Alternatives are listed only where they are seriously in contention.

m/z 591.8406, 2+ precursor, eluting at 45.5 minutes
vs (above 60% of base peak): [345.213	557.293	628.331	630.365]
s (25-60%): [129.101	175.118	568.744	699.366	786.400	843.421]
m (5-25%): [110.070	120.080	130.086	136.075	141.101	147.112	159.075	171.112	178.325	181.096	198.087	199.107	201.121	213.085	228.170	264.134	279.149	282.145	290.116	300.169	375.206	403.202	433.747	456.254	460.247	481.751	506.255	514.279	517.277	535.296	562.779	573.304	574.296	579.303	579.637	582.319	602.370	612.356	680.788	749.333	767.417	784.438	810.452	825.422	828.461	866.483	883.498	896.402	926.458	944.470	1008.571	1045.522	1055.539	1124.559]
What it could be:
1) IWVGIGRPER: high
Calculated mass: 1181.6669 Da; Precursor error: -0.2 ppm; Share of listed intensity explained: 11%; Backbone bonds with an ion: 5 of 9
Explained peaks:
- 175.118: y1
- 300.169: b2
- 433.747: y8-NH3++
- 456.254: b4
- 535.296: y9++
- 767.417: y7-NH3
- 784.438: y7
- 866.483: y8-NH3
- 883.498: y8

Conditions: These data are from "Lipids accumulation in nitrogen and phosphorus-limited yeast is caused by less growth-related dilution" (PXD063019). Organisms in this study: Yarrowia lipolytica and Rhodotorula toruloides. Sample details: strain: IFO0880; material: cells; method: label-free data-dependent acquisition, Orbitrap Fusion Lumos. enzyme=trypsin. Fragmentation mode: HCD.